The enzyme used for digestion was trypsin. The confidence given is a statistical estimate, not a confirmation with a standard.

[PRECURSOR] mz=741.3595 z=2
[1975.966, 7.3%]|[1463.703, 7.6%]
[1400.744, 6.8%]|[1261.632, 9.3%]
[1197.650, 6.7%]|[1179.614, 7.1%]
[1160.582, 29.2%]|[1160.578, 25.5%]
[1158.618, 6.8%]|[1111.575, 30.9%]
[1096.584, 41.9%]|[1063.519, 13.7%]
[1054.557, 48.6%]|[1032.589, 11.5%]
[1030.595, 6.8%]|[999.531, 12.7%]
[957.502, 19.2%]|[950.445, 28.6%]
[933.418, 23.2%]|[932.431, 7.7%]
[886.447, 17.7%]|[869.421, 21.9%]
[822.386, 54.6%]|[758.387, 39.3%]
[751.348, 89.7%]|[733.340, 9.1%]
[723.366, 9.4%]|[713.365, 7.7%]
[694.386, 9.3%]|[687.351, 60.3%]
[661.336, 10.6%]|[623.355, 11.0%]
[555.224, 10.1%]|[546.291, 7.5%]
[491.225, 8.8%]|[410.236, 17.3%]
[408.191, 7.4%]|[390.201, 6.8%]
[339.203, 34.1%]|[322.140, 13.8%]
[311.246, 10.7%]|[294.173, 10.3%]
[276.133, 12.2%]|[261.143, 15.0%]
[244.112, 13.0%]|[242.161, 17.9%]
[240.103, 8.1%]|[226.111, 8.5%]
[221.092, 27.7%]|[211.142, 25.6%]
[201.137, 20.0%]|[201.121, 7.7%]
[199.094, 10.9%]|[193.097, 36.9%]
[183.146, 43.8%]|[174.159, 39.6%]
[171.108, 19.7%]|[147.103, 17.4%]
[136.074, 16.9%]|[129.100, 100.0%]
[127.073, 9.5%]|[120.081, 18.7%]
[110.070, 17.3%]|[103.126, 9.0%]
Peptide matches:
  GYTPLQAPVM(+15.99)M(+15.99)NK, almost certain, 99%
Mods: oxidation on M10 and oxidation on M11
Chemical formula: C64H104N16O20S2
Theoretical neutral mass: 1480.7054 Da
Intensity explained: 44%
Backbone bonds with an ion: 8 of 12
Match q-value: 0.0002
Neutral mass: 1480.704 Da
Fragment ions:
* 751.348 = y6
* 687.351 = y6-CH4SO
* 822.386 = y7
* 1096.584 = y10-CH4SO
* 758.387 = y7-CH4SO
* 193.097 = a2
* 339.203 = int. PLQ
* 1160.582 = y10
* 950.445 = y8
* 221.092 = b2
* 933.418 = y8-NH3
* 886.447 = y8-CH4SO
* 136.074 = immonium Y
* 322.140 = b3
* 1063.519 = y9
* 999.531 = y9-CH4SO
* 555.224 = y4
* 1261.632 = y11
* 491.225 = y4-CH4SO
* 713.365 = b7-H2O
* 408.191 = y3